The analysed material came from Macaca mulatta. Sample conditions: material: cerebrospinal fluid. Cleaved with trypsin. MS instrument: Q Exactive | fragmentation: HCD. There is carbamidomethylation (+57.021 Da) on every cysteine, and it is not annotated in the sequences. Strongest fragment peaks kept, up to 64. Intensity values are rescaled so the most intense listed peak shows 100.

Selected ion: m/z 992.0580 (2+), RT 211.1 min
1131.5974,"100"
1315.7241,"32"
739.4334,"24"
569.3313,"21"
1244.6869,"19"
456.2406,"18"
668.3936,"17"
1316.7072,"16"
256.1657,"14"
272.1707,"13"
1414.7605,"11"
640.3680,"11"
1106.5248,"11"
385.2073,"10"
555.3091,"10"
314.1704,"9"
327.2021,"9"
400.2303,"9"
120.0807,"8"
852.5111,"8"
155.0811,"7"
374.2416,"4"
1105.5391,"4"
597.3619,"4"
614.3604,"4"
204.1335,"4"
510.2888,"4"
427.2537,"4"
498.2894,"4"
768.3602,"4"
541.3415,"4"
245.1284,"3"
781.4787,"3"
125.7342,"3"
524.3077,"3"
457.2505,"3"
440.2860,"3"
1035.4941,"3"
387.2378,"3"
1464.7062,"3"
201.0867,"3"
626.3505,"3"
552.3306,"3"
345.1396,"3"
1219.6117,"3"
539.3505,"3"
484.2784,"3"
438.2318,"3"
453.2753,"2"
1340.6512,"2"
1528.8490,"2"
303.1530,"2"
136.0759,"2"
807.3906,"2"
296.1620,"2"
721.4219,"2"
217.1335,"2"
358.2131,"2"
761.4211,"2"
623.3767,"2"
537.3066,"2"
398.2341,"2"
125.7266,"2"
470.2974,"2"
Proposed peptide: AALAELVALPCLFTLQPR (very high, 99%)
Modified residues: only the fixed ones; Calculated monoisotopic mass: 1982.1023 Da; Explained intensity: 68%; Bonds covered: 11 of 17; Precursor neutral mass: 1982.101 Da; Order not fixed by the main ion series: A1-L3, P10-L12, T14-L15, P17-R18
Fragment annotation:
- y2, 272.1707
- y3, 400.2303
- y5, 614.3604
- y6, 761.4211
- y9, 1131.5974
- y10, 1244.6869
- y11, 1315.7241
- y12, 1414.7605
- b3, 256.1657
- b4, 327.2021
- b5, 456.2406
- b6, 569.3313
- b7, 668.3936
- b8, 739.4334
- b9, 852.5111
- b5-18, 438.2318
- b8-18, 721.4219
- int. AE, 201.0867
- int. LAE-18, 296.1620
- int. LAE, 314.1704
- int. ALAE, 385.2073
- int. LAEL, 427.2537
- F immonium, 120.0807